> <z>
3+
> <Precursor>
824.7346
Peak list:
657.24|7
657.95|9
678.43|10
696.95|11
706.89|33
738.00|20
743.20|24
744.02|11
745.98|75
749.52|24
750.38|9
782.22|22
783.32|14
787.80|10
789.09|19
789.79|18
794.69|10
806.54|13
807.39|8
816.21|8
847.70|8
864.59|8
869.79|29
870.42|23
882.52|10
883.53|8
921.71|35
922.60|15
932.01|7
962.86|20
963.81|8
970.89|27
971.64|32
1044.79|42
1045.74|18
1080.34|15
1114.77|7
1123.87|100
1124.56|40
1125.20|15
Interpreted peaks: 882.52 -> y7; 921.71 -> y16^2+; 970.89 -> y17^2+; 1044.79 -> y18^2+; 696.95 -> y18^3+; 1080.34 -> y19^2+; 1123.87 -> y20^2+; 847.70 -> b8; 749.52 -> y13^2+ or y20^3+
Top candidate: ILSAFVDTQVQEGSDPHC[Carbamidomethyl]IEVK
Reliability: 0.90
Molecular formula: C107H170N28O37S
Calculated mass: 2471.2002 Da
Cleavages seen: 7 of 21
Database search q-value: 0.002
Protein: GATA-type domain-containing protein (CHLRE_08g358532v5, A0A2K3DG77)
Organism: Chlamydomonas reinhardtii
Precursor neutral mass: 2471.182 Da
Order not shown by the fragments: D7-T8, Q9-D15, P16-K22

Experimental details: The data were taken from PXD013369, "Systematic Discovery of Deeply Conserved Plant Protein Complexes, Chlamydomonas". Biological source: Chlamydomonas reinhardtii. Experimental condition: run type: fraction series; strain: UTEX 2337 (cell wall-less); material: whole cells; extract: nuclear extract (CelLytic PN kit); method: size exclusion fractionation (BioSep-SEC-s4000), Orbitrap Fusion; fraction: 34. Proteolysis: trypsin. Expect fragment mass errors of up to 0.5 m/z.